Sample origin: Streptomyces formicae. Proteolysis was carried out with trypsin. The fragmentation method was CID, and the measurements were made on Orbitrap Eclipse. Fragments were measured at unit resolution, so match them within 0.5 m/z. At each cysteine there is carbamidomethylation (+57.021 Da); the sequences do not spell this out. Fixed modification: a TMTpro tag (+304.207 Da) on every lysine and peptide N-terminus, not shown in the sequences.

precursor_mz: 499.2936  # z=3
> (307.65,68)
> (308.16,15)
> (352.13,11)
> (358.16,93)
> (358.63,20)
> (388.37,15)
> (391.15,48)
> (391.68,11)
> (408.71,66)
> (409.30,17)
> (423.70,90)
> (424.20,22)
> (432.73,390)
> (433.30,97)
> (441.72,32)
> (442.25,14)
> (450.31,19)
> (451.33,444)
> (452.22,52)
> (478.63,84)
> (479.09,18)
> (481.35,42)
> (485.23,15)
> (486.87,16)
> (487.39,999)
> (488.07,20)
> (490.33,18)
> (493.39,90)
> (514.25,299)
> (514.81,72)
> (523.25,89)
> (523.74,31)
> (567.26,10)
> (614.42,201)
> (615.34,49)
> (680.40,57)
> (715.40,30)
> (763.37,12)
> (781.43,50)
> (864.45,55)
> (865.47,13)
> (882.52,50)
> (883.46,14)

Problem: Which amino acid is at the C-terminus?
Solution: Residue: lysine (K).

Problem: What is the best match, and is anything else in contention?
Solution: DFLTTYK (near certain)

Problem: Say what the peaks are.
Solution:
y2++: 307.65
y3++: 358.16
b4++: 391.15
y4++: 408.71
b5-H2O++: 432.73
y1-H2O: 433.30
b5++: 441.72
y1: 451.33
y1 M+1: 452.22
precursor-H2O+++: 493.39
b6-H2O++: 514.25
b6++: 523.25
y2: 614.42
y2 M+1: 615.34
b3: 680.40
y3: 715.40
b4: 781.43
b5-H2O: 864.45
b5-H2O M+1: 865.47
b5: 882.52
b5 M+1: 883.46